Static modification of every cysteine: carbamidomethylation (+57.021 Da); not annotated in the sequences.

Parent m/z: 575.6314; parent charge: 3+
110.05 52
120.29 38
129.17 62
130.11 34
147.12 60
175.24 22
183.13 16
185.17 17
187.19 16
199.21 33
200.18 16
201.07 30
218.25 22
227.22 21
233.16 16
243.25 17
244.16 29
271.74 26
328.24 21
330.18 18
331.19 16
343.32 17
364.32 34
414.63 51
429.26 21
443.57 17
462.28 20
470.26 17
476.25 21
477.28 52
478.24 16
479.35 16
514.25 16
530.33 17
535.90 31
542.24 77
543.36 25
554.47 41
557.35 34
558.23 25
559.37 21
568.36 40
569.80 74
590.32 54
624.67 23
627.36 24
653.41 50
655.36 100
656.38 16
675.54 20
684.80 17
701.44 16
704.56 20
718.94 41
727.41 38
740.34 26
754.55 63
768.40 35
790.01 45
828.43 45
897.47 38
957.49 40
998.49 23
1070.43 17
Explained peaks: none
Peptide matches: not identified
Observed mass: 1723.872 Da

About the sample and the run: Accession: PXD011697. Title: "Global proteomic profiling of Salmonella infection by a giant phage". Conditions of this sample: organism: Salmonella enterica serovar Typhimurium; material: cells; medium: M9CA medium with glucose. The peptides result from digestion with trypsin. The spectra were recorded on Orbitrap Fusion Lumos. Fragment tolerance: 0.5 m/z.